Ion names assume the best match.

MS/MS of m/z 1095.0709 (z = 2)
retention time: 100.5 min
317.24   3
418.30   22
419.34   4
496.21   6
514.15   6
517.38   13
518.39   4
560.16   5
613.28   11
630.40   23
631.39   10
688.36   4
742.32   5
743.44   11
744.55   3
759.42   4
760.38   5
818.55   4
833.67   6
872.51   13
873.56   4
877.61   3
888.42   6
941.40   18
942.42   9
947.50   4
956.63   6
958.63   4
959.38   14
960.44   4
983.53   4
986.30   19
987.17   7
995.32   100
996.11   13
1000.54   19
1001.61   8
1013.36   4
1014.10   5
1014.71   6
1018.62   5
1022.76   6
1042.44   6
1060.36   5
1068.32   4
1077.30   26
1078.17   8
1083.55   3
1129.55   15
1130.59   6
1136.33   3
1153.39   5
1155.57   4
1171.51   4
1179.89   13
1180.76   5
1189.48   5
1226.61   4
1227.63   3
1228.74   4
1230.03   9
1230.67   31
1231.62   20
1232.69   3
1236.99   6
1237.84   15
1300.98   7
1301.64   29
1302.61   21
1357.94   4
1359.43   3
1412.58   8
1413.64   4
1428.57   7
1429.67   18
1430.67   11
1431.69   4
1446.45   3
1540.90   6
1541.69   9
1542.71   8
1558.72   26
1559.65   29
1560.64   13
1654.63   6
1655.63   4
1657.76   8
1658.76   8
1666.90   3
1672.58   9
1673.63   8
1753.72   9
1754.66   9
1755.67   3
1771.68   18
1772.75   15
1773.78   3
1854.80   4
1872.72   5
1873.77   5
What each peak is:
317.24,y(3)
418.30,y(4)
517.38,y(5)
630.40,y(6)
743.44,y(7)
872.51,y(8)
1000.54,y(9)
1129.55,y(10)
1230.67,y(11)
1301.64,y(12)
1429.67,y(13)
1558.72,y(14)
1657.76,y(15)
995.32,y(18)^2
760.38,b(7)
888.42,b(8)
959.38,b(9)
1060.36,b(10)
1189.48,b(11)
1446.45,b(13)
1559.65,b(14)
1771.68,b(16)
1872.72,b(17)
983.53,y(9)-NH3
514.15,b(5)-H2O
613.28,b(6)-H2O
742.32,b(7)-H2O
941.40,b(9)-H2O
1042.44,b(10)-H2O
1171.51,b(11)-H2O
1428.57,b(13)-H2O
1753.72,b(16)-H2O
1854.80,b(17)-H2O
1541.69,b(14)-H2O or y(14)-NH3
419.34,y(4) 13C
518.39,y(5) 13C
744.55,y(7) 13C
873.56,y(8) 13C
960.44,b(9) 13C
1001.61,y(9) 13C
1130.59,y(10) 13C
1231.62,y(11) 13C
1302.61,y(12) 13C
1430.67,y(13) 13C
1560.64,b(14) 13C
1658.76,y(15) 13C
1754.66,b(16)-H2O 13C
1772.75,b(16) 13C
1873.77,b(17) 13C
Candidate: EAPSFVEQATEQEILVTGIK
Assignment confidence: confident, 99%
Chemical formula: C97H157N23O34
Theoretical neutral mass: 2188.1263 Da
Error: +0.4 ppm
Source protein: ATP synthase subunit beta (KIW84_065960, A0A9D4WEE2)
Species: Pisum sativum
Neutral mass: 2188.127 Da
Order not shown by the fragments: E1-A2, P3-F5, G18-K20

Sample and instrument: The sample derives from Lathyrus oleraceus. Roots ground frozen, phenol extraction with methanol/ammonium acetate precipitation, TCEP/iodoacetamide, trypsin digestion, C18 stage-tip cleanup; label-free nanoLC (PepMap C18) DDA on LTQ-Orbitrap XL. Sample conditions: strain: k-3358 (low responsive); material: root; treatment: non-inoculated control; time: 4 weeks growth; medium: non-sterile soil. Proteolysis was carried out with trypsin. Fragmentation method: CID. Fragment masses are of low resolution, good to about 0.5 m/z.